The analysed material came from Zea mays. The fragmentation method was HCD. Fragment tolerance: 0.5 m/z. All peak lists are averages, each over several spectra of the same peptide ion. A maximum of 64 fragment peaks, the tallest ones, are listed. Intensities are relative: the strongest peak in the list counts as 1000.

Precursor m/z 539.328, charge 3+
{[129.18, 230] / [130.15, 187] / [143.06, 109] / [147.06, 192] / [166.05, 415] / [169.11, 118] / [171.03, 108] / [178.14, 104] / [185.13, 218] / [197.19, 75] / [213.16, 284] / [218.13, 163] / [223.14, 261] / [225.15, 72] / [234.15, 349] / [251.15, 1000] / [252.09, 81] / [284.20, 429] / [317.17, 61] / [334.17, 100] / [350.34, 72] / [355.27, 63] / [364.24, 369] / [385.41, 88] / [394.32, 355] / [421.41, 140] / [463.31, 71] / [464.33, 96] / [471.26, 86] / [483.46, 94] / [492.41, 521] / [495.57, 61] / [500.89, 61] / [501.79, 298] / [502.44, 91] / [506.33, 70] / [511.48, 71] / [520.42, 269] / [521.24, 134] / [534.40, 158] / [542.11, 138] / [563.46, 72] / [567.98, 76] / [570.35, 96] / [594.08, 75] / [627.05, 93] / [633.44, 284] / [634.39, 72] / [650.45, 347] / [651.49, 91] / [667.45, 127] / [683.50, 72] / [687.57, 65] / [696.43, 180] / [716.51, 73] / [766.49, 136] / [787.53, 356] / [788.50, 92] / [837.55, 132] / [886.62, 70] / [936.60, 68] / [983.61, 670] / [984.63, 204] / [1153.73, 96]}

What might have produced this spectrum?
  IHLVAVPVHSVFVAK	99%

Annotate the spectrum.
129.18 is y1-18, 147.06 is y1, 218.13 is y2, 223.14 is a2, 251.15 is b2, 364.24 is b3, 394.32 is y7^2, 463.31 is b4, 464.33 is y4, 483.46 is y9-18^2, 492.41 is y9^2, 501.79 is y14^3, 506.33 is a5, 534.40 is b5, 542.11 is y10^2, 563.46 is y5, 567.98 is b11-18^2, 627.05 is y12^2, 633.44 is b6, 634.39 is b6 isotope, 650.45 is y6, 651.49 is y6 isotope, 683.50 is y13^2, 787.53 is y7, 788.50 is y7 isotope, 886.62 is y8, 983.61 is y9, 984.63 is y9 isotope, 1153.73 is y11

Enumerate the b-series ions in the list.
b2, b3, b4, b5 and b6.

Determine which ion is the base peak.
The signal at m/z 251.15 is annotated b2: the first 2 residues (IH), charge 1+.

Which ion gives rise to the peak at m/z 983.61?
The ion y9 gives the peak at m/z 983.61; it corresponds to the last 9 residues (PVHSVFVAK), charge 1+.